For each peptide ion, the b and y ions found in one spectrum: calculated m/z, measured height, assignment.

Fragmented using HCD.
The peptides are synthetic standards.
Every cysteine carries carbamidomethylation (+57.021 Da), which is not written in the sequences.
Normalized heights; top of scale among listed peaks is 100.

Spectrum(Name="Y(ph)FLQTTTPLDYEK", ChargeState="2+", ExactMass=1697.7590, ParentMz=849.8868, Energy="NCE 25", ms2=[(147.113,5,"y1"),(276.155,6,"y2"),(391.105,70,"b2"),(439.219,11,"y3"),(504.189,32,"b3"),(554.246,8,"y4"),(598.296,4,"y10++"),(632.248,12,"b4"),(654.838,9,"y11++"),(733.296,14,"b5"),(764.383,70,"y6"),(834.343,1,"b6"),(865.430,34,"y7"),(935.391,3,"b7"),(966.478,45,"y8"),(1067.526,100,"y9"),(1195.584,47,"y10"),(1308.668,15,"y11")])

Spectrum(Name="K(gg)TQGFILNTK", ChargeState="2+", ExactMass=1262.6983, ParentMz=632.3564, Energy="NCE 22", ms2=[(147.113,10,"y1"),(248.160,22,"y2"),(344.193,47,"b2"),(362.203,36,"y3"),(472.251,32,"b3"),(475.287,35,"y4"),(529.273,7,"b4"),(588.372,24,"y5"),(676.341,30,"b5"),(735.440,10,"y6"),(789.425,37,"b6"),(792.461,56,"y7"),(902.509,35,"b7"),(920.520,100,"y8"),(1016.552,13,"b8"),(1021.568,24,"y9"),(1117.600,14,"b9")])

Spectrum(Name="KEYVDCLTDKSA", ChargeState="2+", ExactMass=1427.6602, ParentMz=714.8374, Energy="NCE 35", ms2=[(177.087,64,"y2"),(258.145,73,"b2"),(305.182,100,"y3"),(420.209,55,"y4"),(421.208,64,"b3"),(520.277,64,"b4"),(521.257,45,"y5"),(634.341,18,"y6"),(635.304,82,"b5"),(670.314,27,"b11++"),(794.371,27,"y7"),(795.334,64,"b6"),(908.418,55,"b7"),(909.398,55,"y8"),(1008.467,27,"y9"),(1009.466,36,"b8"),(1124.493,55,"b9"),(1171.530,36,"y10")])

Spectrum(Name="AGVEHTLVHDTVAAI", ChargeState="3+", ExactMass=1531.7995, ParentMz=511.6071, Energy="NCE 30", ms2=[(129.066,2,"b2"),(132.102,78,"y1"),(203.139,30,"y2"),(472.751,14,"b9++"),(494.236,4,"b5"),(530.265,35,"b10++"),(580.788,100,"b11++"),(595.283,8,"b6"),(630.323,56,"b12++"),(665.841,99,"b13++"),(701.360,22,"b14++"),(708.367,3,"b7"),(807.436,9,"b8"),(944.495,3,"b9")])

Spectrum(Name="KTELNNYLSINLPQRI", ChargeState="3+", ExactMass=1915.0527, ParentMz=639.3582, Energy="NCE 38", ms2=[(132.102,2,"y1"),(230.150,2,"b2"),(257.161,15,"y4++"),(288.203,5,"y2"),(350.685,4,"b6++"),(359.193,4,"b3"),(416.262,8,"y3"),(432.217,3,"b7++"),(472.277,6,"b4"),(513.314,100,"y4"),(532.275,1,"b9++"),(586.320,6,"b5"),(626.398,17,"y5"),(700.362,23,"b6"),(740.441,42,"y6"),(853.525,8,"y7"),(863.426,11,"b7"),(940.557,30,"y8"),(976.510,3,"b8"),(1053.641,5,"y9"),(1063.542,4,"b9")])

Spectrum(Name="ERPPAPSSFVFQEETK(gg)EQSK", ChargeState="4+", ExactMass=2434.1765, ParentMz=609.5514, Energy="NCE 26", ms2=[(147.113,7,"y1"),(234.145,8,"y2"),(240.632,4,"b4++"),(276.150,4,"b5++"),(286.151,4,"b2"),(324.677,10,"b6++"),(362.203,5,"y3"),(368.193,8,"b7++"),(383.204,13,"b3"),(417.719,5,"y6++"),(482.241,5,"y7++"),(491.246,11,"y4"),(551.294,100,"b5"),(610.791,5,"y9++"),(628.971,50,"y15+++"),(672.341,4,"b12++"),(684.326,35,"y10++"),(733.384,10,"y5"),(733.860,20,"y11++"),(735.378,12,"b7"),(807.394,20,"y12++"),(822.410,12,"b8"),(834.432,15,"y6"),(850.910,19,"y13++"),(851.907,4,"b15++"),(894.426,19,"y14++"),(942.952,28,"y15++"),(963.474,13,"y7"),(969.479,7,"b9"),(1092.517,17,"y8"),(1220.575,8,"y9"),(1367.644,8,"y10")])

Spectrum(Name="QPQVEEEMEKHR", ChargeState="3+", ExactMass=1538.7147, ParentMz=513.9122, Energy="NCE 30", ms2=[(156.593,2,"y2++"),(175.119,34,"y1"),(220.640,3,"y3++"),(226.119,8,"b2"),(285.161,3,"y4++"),(312.178,30,"y2"),(350.682,21,"y5++"),(415.203,21,"y6++"),(440.273,23,"y3"),(453.246,3,"b4"),(479.724,33,"y7++"),(544.245,100,"y8++"),(569.315,31,"y4"),(593.780,69,"y9++"),(657.809,29,"y10++"),(700.356,24,"y5"),(706.335,4,"y11++"),(829.398,16,"y6"),(958.441,11,"y7"),(1087.484,8,"y8")])

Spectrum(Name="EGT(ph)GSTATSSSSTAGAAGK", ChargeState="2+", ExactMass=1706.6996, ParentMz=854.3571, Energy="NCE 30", ms2=[(147.113,5,"y1"),(187.071,2,"b2"),(204.134,20,"y2"),(275.171,22,"y3"),(346.208,8,"y4"),(368.085,6,"b3"),(403.230,25,"y5"),(425.107,2,"b4"),(474.267,16,"y6"),(512.139,5,"b5"),(575.315,9,"y7"),(613.187,2,"b6"),(662.347,15,"y8"),(749.379,22,"y9"),(836.411,35,"y10"),(923.443,72,"y11"),(1024.491,100,"y12"),(1095.528,49,"y13"),(1196.575,43,"y14"),(1283.607,12,"y15"),(1340.629,10,"y16")])

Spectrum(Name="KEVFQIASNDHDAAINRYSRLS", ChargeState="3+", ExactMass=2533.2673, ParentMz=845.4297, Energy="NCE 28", ms2=[(258.145,12,"b2"),(357.213,24,"b3"),(504.282,12,"b4"),(575.820,47,"y10++"),(632.340,12,"b5"),(701.863,76,"y12++"),(745.424,12,"b6"),(816.398,12,"y14++"),(859.914,41,"y15++"),(895.432,100,"y16++"),(951.974,71,"y17++"),(1016.004,41,"y18++"),(1089.538,59,"y19++"),(1139.072,29,"y20++"),(1150.633,6,"y10"),(1203.594,18,"y21++")])

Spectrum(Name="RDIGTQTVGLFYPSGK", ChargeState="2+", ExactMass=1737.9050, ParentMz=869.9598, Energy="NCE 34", ms2=[(147.113,8,"y1"),(204.134,25,"y2"),(272.135,4,"b2"),(291.166,24,"y3"),(385.219,1,"b3"),(388.219,100,"y4"),(436.235,2,"b8++"),(442.241,2,"b4"),(464.746,12,"b9++"),(521.288,4,"b10++"),(543.289,2,"b5"),(551.282,19,"y5"),(594.822,2,"b11++"),(671.347,5,"b6"),(698.351,3,"y6"),(772.395,6,"b7"),(811.435,2,"y7"),(868.456,3,"y8"),(871.463,7,"b8"),(928.485,28,"b9"),(967.525,1,"y9"),(1041.569,27,"b10"),(1188.637,34,"b11"),(1351.700,34,"b12"),(1535.785,1,"b14"),(1592.807,2,"b15")])

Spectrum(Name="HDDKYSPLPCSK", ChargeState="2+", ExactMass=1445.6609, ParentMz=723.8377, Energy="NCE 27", ms2=[(234.145,10,"y2"),(253.093,60,"b2"),(368.120,20,"b3"),(491.228,100,"y4"),(496.215,20,"b4"),(655.308,20,"y11++"),(659.278,10,"b5"),(701.365,30,"y6"),(746.310,20,"b6"),(788.397,30,"y7"),(951.460,30,"y8"),(956.447,60,"b8"),(1079.555,20,"y9"),(1194.582,30,"y10"),(1309.609,20,"y11")])

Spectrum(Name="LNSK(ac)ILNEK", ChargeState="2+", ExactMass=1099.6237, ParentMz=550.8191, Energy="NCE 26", ms2=[(147.113,6,"y1"),(228.134,42,"b2"),(276.155,7,"y2"),(315.166,8,"b3"),(390.198,28,"y3"),(393.740,2,"y6++"),(437.256,17,"y7++"),(485.272,23,"b4"),(494.277,19,"y8++"),(503.282,38,"y4"),(598.356,9,"b5"),(616.366,40,"y5"),(711.440,3,"b6"),(786.472,20,"y6"),(825.483,1,"b7"),(873.504,100,"y7"),(954.525,2,"b8"),(987.547,29,"y8")])

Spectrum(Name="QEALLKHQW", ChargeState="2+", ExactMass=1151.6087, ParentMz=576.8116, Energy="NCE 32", ms2=[(205.097,34,"y1"),(258.108,46,"b2"),(329.146,45,"b3"),(333.156,29,"y2"),(356.200,9,"y5++"),(410.737,41,"b7++"),(412.742,12,"y6++"),(442.230,11,"b4"),(448.261,21,"y7++"),(470.215,100,"y3"),(474.767,32,"b8++"),(512.782,5,"y8++"),(598.310,68,"y4"),(711.394,68,"y5"),(820.468,9,"b7"),(824.478,30,"y6"),(895.515,71,"y7"),(948.526,5,"b8"),(1024.557,7,"y8")])